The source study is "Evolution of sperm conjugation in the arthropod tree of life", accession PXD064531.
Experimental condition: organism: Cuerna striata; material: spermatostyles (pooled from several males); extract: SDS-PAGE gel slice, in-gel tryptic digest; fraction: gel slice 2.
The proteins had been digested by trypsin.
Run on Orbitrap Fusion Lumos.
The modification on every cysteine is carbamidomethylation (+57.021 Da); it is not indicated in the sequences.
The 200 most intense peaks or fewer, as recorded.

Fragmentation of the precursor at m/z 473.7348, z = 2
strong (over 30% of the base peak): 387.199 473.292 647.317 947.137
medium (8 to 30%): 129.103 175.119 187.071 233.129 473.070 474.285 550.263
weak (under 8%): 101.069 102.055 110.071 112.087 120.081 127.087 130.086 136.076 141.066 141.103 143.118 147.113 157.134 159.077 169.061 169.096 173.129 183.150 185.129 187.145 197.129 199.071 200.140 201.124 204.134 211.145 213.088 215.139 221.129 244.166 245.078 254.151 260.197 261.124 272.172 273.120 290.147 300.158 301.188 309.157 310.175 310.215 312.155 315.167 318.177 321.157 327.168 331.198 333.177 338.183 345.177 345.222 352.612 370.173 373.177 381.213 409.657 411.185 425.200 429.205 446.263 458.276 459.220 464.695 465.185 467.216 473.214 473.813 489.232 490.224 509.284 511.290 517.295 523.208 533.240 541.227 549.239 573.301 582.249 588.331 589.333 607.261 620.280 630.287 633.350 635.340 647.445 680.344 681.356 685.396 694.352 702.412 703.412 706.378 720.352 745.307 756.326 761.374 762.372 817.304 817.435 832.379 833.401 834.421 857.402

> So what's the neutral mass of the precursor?
Neutral mass = 2 × (m/z − 1.00728) = 945.455 Da.

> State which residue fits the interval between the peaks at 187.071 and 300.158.
The match is leucine or isoleucine (L/I): gap 113.087, residue mass 113.084.

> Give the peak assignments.
102.055 = a1 | 112.087 = R-17 immonium | 136.076 = Y immonium | 159.077 = a2 | 169.061 = b2-18 | 175.119 = y1 | 183.150 = int. LP-28 | 187.071 = b2 | 211.145 = int. LP | 213.088 = int. PD | 233.129 = int. PY-28 | 261.124 = int. PY | 273.120 = y2-17 | 290.147 = y2 | 300.158 = b3 | 370.173 = y3-17 | 387.199 = y3 | 533.240 = y4-17 | 550.263 = y4 | 630.287 = y5-17 | 647.317 = y5

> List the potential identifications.
EGLPYPDR, 0.99

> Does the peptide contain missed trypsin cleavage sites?
There are none.

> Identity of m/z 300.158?
The signal at m/z 300.158 is annotated b3: the first 3 residues (EGL), charge 1+.